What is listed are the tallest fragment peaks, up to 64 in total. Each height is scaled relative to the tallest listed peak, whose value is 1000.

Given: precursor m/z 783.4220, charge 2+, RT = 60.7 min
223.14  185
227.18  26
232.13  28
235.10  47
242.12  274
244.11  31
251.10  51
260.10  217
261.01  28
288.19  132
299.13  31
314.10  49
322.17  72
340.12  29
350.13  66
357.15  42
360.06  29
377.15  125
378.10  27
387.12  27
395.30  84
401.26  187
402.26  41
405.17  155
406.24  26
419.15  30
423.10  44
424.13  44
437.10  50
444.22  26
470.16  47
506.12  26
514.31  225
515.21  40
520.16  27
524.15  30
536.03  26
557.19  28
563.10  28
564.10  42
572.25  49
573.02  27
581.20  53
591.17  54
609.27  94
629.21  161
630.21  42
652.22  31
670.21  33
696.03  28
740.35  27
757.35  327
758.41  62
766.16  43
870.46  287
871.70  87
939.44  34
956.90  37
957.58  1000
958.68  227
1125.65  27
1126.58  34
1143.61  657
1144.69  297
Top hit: TASYWSLQDILLR
Certainty: 99%
Other candidates: nothing close
Molecular formula: C72H112N18O21
Calculated mass: 1564.8249 Da
Source protein: Asparagine synthetase [glutamine-hydrolyzing] 2 (asnH, P42113)
Position in protein: 224-236
Species: Bacillus subtilis
Identified fragments: 232.13 a3+; 242.12 b3-H2O+; 260.10 b3+; 288.19 y2+; 395.30 a4+; 401.26 y3+; 402.26 y3+ 13C; 405.17 b4-H2O+; 406.24 b4-H2O+ 13C; 423.10 b4+; 514.31 y4+; 515.21 y4+ 13C; 581.20 a5+; 591.17 b5-H2O+; 609.27 b5+; 629.21 y5+; 630.21 y5+ 13C; 740.35 y6-NH3+; 757.35 y6+; 758.41 y6+ 13C; 870.46 y7+; 939.44 y8-H2O+; 957.58 y8+; 958.68 y8+ 13C; 1125.65 y9-H2O+; 1126.58 y9-NH3+; 1143.61 y9+; 1144.69 y9+ 13C

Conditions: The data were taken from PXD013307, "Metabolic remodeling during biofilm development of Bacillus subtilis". The analysed material came from Bacillus subtilis subsp. subtilis NCIB 3610 = ATCC 6051 = DSM 10. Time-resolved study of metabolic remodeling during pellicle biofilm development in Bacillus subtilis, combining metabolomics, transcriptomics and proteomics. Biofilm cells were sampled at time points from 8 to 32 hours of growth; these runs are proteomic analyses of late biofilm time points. Proteolytic enzyme: trypsin. Frag. method: HCD. Fragments were measured at unit resolution, so match them within 0.5 m/z.